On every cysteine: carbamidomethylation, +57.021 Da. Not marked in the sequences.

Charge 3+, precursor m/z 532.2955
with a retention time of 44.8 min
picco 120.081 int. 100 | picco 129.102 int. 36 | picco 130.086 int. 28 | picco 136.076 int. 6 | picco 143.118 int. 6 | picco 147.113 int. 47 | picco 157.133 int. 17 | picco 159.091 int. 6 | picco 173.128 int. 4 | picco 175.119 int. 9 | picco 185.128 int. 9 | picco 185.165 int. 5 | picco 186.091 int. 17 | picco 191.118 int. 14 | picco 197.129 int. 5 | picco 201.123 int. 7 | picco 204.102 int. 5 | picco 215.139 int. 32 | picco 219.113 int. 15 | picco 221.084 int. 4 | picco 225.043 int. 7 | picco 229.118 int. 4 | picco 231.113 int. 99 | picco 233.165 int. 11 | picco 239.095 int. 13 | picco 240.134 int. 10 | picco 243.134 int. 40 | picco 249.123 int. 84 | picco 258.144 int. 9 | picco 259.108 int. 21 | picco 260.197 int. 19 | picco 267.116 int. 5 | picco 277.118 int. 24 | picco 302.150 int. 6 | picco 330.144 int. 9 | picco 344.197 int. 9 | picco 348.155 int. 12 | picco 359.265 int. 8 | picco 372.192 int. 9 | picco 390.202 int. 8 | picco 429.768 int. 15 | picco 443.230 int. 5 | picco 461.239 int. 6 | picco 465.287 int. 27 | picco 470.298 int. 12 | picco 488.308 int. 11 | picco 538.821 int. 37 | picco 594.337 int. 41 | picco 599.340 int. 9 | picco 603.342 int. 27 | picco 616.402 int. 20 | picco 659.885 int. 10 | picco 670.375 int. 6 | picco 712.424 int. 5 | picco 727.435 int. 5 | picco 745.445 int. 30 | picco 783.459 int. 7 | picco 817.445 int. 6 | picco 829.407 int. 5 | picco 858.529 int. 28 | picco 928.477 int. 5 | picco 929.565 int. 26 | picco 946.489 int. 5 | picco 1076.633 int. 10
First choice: EFIEFALEKEVLK (confidence 99%)
Modified residues: none
Elemental formula: C76H119N15O22
Precursor mass error: -0.5 ppm
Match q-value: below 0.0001
Source protein: Orotate phosphoribosyltransferase (pyrE, B6EPQ7)
Location: 7-19
Protein's organism: Aliivibrio salmonicida
Neutral mass: 1593.865 Da
Residues whose order the peaks leave open: E1-F2
Identified fragments: imm F at 120.081, a2 at 249.123, y1 at 147.113, y10-H2O++ at 594.337, internal IE at 243.134, y9++ at 538.821, y1-H2O at 129.102, internal IE-CO at 215.139, y6 at 745.445, y1-NH3 at 130.086, y7 at 858.529, y10++ at 603.342, y8++ at 465.287, y8 at 929.565, b2 at 277.118, b2-H2O at 259.108, y5 at 616.402, y2 at 260.197, internal AL-CO at 157.133, internal FA at 219.113, y7++ at 429.768, internal FA-CO at 191.118, y4-H2O at 470.298, internal EFA at 348.155, y4 at 488.308, internal EK-H2O at 240.134, y9 at 1076.633, y11++ at 659.885, internal AL at 185.128, internal EFA-H2O at 330.144, b3-H2O at 372.192, internal EK at 258.144, y3 at 359.265, b3 at 390.202, internal EV-CO at 201.123, internal IEFA at 461.239, y6-H2O at 727.435, internal EV at 229.118

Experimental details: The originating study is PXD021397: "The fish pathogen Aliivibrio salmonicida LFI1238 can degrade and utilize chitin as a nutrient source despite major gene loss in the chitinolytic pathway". Taxon: Aliivibrio salmonicida LFI1238. Recorded for this sample: strain: LFI1238; medium: minimal medium with 1% beta-chitin as sole carbon source; time: mid-exponential phase. Protein cleavage by trypsin. Fragmentation was carried out by HCD, with Q Exactive as the instrument.